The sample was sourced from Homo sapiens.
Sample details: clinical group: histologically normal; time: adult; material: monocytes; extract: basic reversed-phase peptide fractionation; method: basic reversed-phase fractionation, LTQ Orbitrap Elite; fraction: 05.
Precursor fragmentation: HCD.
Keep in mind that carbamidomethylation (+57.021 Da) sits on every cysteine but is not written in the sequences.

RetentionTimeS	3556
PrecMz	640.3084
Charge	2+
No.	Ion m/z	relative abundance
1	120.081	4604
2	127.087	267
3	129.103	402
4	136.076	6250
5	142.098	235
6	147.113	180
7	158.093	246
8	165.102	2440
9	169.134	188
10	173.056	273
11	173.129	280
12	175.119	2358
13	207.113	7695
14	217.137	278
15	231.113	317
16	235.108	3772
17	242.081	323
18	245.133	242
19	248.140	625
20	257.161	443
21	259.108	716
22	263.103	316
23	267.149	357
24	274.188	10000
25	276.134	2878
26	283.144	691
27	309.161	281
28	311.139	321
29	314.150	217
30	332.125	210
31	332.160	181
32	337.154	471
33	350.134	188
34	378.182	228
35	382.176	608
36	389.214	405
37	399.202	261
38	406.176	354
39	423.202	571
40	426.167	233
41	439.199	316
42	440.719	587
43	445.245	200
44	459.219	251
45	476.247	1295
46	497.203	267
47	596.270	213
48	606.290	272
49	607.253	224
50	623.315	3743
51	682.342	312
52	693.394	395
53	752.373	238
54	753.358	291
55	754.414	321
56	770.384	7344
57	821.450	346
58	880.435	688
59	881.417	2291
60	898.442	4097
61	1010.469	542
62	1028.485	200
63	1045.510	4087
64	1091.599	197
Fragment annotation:
m/z 175.119: y1
m/z 274.188: y2
m/z 389.214: y3
m/z 476.247: y4
m/z 623.315: y5
m/z 770.384: y6
m/z 898.442: y7
m/z 1045.510: y8
m/z 235.108: b2
m/z 382.176: b3
m/z 158.093: y1-NH3
m/z 257.161: y2-NH3
m/z 459.219: y4-NH3
m/z 606.290: y5-NH3
m/z 752.373: y6-H2O
m/z 753.358: y6-NH3
m/z 880.435: y7-H2O
m/z 881.417: y7-NH3
m/z 440.719: y7-H2O(2+)
m/z 1028.485: y8-NH3
m/z 207.113: a2
m/z 248.140: int. FQ-CO
m/z 276.134: int. FQ
m/z 283.144: int. YF-CO
m/z 311.139: int. YF
m/z 332.125: int. FSD-H2O
m/z 350.134: int. FSD
m/z 423.202: int. FQF
m/z 439.199: int. YFQ
m/z 497.203: int. FFSD
m/z 120.081: F immonium
m/z 136.076: Y immonium
Top candidate: AYFQFFSDVR
Probability correct: 0.99
Alternatives: none
Precursor error: -0.8 ppm | Intensity explained: 85% | Protein match: Plectin (PLEC, Q15149) | Protein positions: 860-869 | Order taken from the database: A1-Y2